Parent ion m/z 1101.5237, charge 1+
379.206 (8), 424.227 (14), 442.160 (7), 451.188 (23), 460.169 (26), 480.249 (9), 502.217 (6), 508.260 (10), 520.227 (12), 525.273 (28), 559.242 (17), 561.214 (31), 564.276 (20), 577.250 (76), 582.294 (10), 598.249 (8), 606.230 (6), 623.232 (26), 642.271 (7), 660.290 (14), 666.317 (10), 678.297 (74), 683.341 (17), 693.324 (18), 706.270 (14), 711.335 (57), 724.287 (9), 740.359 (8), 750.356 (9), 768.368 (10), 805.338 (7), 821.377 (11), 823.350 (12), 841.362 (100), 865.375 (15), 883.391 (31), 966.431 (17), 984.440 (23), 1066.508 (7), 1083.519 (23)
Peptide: FLYTGEGDTV (very strong, 99%)
Modified residues: none; Error: +12.5 ppm; Intensity explained: 76%; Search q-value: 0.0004; Organism: Homo sapiens; Measured neutral mass: 1100.516 Da; Residues whose order the peaks leave open: F1-L2
Ion assignments: 424.23 -> b(3), 451.19 -> internal-YTGE, 502.22 -> y(5)-H2O, 520.23 -> y(5), 525.27 -> b(4), 559.24 -> y(6)-H2O, 564.28 -> b(5)-H2O, 577.25 -> y(6), 582.29 -> b(5), 660.29 -> y(7)-H2O, 678.30 -> y(7), 683.34 -> a(6), 693.32 -> b(6)-H2O, 711.34 -> b(6), 740.36 -> a(7), 750.36 -> b(7)-H2O, 768.37 -> b(7), 823.35 -> y(8)-H2O, 841.36 -> y(8), 865.38 -> b(8)-H2O, 883.39 -> b(8), 966.43 -> b(9)-H2O, 984.44 -> b(9), 1083.52 -> precursor-H2O

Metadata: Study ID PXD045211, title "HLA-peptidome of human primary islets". The origin of the sample is Homo sapiens. Recorded for this sample: material: pancreatic islets; clinical group: non-diabetic donor; treatment: none (untreated); extract: HLA class I-bound peptides (W6/32 immunoprecipitation). Data were acquired on peptides that had not been treated with a protease. These spectra were measured on timsTOF SCP.